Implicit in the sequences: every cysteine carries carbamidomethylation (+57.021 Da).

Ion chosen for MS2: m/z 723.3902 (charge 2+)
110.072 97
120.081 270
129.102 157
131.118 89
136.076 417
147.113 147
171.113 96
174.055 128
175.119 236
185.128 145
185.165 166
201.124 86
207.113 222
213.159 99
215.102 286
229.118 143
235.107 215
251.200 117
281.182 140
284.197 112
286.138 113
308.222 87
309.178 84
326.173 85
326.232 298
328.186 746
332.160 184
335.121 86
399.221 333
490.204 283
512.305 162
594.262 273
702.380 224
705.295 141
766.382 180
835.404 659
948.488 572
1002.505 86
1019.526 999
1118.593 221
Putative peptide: VDLVALIQSW[Dioxidation]NR (0.85)
Error: -1.1 ppm
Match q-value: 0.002
Observed mass: 1444.766 Da
Order taken from the database: V1-D2, I7-Q8, S9-N11
Peak identities:
171.113  int VA
175.119  y1
185.128  int AL
185.165  int LV-CO
201.124  int DL-CO
213.159  int LV
215.102  b2
229.118  int DL
284.197  int LVA
328.186  b3
399.221  int DLVA
490.204  y3-NH3
594.262  y4
705.295  y5-NH3
835.404  y6
948.488  y7
1002.505  y8-NH3
1019.526  y8
1118.593  y9

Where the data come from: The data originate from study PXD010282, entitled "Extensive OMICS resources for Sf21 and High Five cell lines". Organisms in this study: Spodoptera frugiperda and Trichoplusia ni. The sample: strain: Sf21; material: cells; extract: tryptic peptides, high pH reversed-phase prefractionated; method: MaxQuant Andromeda peak list, HCD FTMS. Proteins were subjected to digestion with trypsin. Note that fragments of known charge are reported as if singly charged.